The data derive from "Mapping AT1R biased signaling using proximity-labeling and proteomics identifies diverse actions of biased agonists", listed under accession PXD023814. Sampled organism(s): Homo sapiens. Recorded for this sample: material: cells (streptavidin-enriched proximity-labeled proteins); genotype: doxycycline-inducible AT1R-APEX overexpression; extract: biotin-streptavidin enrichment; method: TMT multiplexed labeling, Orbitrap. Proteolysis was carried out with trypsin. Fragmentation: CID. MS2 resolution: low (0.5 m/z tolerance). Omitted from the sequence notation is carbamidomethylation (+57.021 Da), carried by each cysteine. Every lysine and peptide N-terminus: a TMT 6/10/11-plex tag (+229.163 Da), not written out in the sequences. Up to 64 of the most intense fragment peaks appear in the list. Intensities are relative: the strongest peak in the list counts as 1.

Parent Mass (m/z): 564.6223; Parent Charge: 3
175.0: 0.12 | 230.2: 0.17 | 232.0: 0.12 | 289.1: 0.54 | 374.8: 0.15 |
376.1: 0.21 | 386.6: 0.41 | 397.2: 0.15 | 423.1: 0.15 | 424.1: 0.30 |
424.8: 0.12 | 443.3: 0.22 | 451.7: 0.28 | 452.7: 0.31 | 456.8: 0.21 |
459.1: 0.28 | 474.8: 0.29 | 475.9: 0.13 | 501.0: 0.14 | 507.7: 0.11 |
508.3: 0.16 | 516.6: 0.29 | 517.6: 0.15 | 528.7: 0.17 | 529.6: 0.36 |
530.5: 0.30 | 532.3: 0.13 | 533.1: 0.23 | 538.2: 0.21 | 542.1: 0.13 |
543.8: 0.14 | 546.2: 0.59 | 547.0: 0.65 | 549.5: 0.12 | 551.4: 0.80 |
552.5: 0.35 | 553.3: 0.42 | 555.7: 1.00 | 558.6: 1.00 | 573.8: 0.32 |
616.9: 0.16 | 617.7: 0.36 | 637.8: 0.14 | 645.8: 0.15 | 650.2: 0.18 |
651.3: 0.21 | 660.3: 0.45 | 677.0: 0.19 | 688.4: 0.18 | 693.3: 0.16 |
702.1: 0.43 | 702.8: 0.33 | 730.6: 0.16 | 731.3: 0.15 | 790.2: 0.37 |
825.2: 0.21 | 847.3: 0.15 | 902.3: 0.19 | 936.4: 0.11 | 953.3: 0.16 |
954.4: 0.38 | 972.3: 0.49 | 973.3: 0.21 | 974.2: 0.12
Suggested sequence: SSEGSLGGQNSGIGGR - 99%
Molecular formula: C64[13C]4H115N22[15N]O27; Precursor mass error: +0.8 ppm; Bond coverage: 13 of 15; Protein match: LIM domain-containing protein 1 (LIMD1, Q9UGP4); Position in protein: 239-254; Organism: Homo sapiens; Neutral mass: 1690.845 Da
Interpreted peaks: 175.0 is y1 | 230.2 is y5 2+ | 232.0 is y2 | 289.1 is y3 | 376.1 is a2 | 423.1 is y9 2+ | 451.7 is y10 2+ | 452.7 is b8 2+ | 459.1 is y5 | 508.3 is y11 2+ | 516.6 is b9 2+ | 533.1 is b3 | 546.2 is y6 | 558.6 is p-H2O 3+ | 573.8 is b10 2+ | 617.7 is b11 2+ | 645.8 is b12 2+ | 660.3 is y7 | 688.4 is y15 2+ | 693.3 is b13-H2O 2+ | 702.1 is b13 2+ | 731.3 is b14 2+ | 790.2 is b6 | 847.3 is b7 | 902.3 is y10